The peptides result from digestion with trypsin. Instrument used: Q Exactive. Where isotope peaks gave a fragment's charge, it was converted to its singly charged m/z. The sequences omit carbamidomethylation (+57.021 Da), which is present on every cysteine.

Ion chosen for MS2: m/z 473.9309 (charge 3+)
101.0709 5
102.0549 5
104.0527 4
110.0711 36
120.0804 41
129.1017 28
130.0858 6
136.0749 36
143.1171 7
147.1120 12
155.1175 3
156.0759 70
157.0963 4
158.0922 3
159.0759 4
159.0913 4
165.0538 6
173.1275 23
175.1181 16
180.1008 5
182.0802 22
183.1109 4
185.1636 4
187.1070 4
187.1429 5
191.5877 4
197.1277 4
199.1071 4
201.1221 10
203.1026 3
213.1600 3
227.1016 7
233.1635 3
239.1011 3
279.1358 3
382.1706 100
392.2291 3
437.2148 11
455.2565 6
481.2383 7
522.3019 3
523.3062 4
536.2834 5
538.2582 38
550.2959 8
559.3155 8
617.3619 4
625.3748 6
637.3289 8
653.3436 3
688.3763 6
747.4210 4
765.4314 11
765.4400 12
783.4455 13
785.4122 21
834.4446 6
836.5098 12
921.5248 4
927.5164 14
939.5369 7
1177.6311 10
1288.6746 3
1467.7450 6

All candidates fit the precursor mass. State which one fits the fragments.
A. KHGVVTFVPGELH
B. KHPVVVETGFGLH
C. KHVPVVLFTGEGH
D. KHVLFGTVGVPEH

D, which is KHVLFGTVGVPEH. Matched b and y ions by option: 1 for A, 1 for B, 1 for C and 10 for D.

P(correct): 0.99
What each peak is:
156.0759: y(1)
382.1706: y(3)
191.5877: y(3)^2
481.2383: y(4)
538.2582: y(5)
637.3289: y(6)
625.3748: b(5)
783.4455: b(7)
392.2291: b(7)^2
939.5369: b(9)
765.4400: b(7)-18
921.5248: b(9)-18
129.1017: int(VG-28)
157.0963: int(VG)
159.0759: int(GT)
173.1275: int(TV-28)
183.1109: int(TV-18)
185.1636: int(VL-28)
197.1277: int(VP)
199.1071: int(PE-28)
201.1221: int(TV)
213.1600: int(VL)
227.1016: int(PE)
102.0549: imm(E)
110.0711: imm(H)
120.0804: imm(F)